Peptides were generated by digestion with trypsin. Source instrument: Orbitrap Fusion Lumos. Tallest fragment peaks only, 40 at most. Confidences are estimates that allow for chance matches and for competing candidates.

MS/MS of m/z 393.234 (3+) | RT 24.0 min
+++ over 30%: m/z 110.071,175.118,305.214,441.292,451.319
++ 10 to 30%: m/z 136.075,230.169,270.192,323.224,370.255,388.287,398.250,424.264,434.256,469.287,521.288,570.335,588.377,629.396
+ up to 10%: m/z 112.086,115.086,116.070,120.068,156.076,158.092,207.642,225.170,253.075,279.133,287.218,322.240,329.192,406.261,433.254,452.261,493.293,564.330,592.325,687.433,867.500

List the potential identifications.
RLQAEEK[TMTpro] (prob. 95%)

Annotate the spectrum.
451.319: y1
270.192: b2
398.250: b3
469.287: b4
452.261: b4-NH3
370.255: a3
441.292: a4
112.086: R-NH3 immonium
305.214: tag ion

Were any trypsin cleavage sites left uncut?
Number missed: 1, directly after R1.